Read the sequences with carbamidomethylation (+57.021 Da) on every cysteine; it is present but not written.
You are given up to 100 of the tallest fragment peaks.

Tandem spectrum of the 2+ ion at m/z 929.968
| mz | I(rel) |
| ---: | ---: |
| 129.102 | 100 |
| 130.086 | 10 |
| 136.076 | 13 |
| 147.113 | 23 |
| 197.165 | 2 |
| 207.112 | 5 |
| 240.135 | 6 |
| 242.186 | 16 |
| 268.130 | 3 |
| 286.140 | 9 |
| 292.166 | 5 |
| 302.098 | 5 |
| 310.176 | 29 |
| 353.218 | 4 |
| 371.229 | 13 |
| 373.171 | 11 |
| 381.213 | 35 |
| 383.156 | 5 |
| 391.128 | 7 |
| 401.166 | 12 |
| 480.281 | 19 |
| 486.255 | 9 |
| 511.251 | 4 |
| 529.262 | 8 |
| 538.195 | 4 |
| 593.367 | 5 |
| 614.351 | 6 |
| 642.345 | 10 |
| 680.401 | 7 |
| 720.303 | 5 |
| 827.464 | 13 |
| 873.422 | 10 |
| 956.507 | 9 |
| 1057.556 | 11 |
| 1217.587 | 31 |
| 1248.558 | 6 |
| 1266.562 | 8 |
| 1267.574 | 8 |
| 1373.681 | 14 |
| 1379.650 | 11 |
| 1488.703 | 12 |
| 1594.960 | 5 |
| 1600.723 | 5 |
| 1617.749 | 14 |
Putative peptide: IKEN[Deamidated]GVCTEFSLVAYK
Probability correct: 99%
Other possibilities: nothing close
Mods: deamidation on N4
Calculated mass: 1857.9183 Da
Share of listed intensity explained: 91%
Backbone bonds with an ion: 14 of 15
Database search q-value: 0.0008
Peak labels: 129.102: y1-H2O; 130.086: y1-NH3; 136.076: Imm-Y; 147.113: y1; 242.186: b2; 292.166: y2-H2O; 302.098: int(EN[Deamidated]G); 310.176: y2; 353.218: b3-H2O; 371.229: b3; 373.171: int(KEN[Deamidated]); 381.213: y3; 391.128: int(CTE); 401.166: int(EN[Deamidated]GV); 480.281: y4; 486.255: b4; 538.195: int(CTEF); 593.367: y5; 614.351: a6; 642.345: b6; 680.401: y6; 827.464: y7; 873.422: y15²⁺; 956.507: y8; 1057.556: y9; 1217.587: y10; 1248.558: b11-H2O; 1266.562: b11; 1267.574: b11 M+1; 1373.681: y12; 1379.650: b12; 1488.703: y13; 1600.723: y14-NH3; 1617.749: y14

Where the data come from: Source organism: Rattus norvegicus. Conditions of this sample: method: nanoLC-MS/MS, data-dependent acquisition, label-free. Proteins were proteolysed with trypsin.